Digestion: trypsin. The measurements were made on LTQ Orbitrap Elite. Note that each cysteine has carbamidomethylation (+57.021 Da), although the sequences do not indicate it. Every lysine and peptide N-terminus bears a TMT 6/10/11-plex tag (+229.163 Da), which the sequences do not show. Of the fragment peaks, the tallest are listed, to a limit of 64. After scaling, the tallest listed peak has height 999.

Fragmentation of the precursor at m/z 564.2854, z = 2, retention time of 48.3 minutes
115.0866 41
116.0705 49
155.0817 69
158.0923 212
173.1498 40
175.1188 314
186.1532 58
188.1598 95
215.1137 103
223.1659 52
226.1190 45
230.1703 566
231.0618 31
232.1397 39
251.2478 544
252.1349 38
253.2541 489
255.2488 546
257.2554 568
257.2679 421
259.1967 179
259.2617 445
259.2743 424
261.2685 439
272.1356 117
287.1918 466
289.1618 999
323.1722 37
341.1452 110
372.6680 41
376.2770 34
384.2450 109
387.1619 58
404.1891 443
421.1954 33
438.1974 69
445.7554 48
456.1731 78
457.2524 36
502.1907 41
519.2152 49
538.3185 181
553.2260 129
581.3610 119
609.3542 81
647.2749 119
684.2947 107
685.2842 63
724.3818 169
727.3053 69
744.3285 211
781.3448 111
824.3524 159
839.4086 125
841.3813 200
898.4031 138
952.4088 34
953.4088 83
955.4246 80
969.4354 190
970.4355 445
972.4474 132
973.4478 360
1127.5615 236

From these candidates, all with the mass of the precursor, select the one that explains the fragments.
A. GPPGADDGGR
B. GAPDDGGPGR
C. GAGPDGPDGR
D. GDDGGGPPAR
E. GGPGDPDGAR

Answer: A
b and y ion matches: 16 for A, 5 for B, 5 for C, 4 for D and 4 for E.

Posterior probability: 99%
Ions assigned: y1 = 175.12, y2 = 232.14, y3 = 289.16, y4 = 404.19, y5 = 519.22, y7 = 647.27, y8 = 744.33, y8^2+ = 372.67, y9 = 841.38, y9^2+ = 421.20, b1 = 287.19, b2 = 384.25, b4 = 538.32, b5 = 609.35, b6 = 724.38, b7 = 839.41, y1-17 = 158.09, y2-17 = 215.11, y3-17 = 272.14, y4-17 = 387.16, y5-17 = 502.19, y8-17 = 727.31, y9-17 = 824.35, a1 = 259.20, a5 = 581.36, precursor = 1127.56, int(PGA) = 226.12, int(PPG) = 252.13, int(PPGA) = 323.17, int(PGAD) = 341.15, int(PPGAD) = 438.20, int(PGADD) = 456.17, int(PPGADD) = 553.23, whole tag = 230.17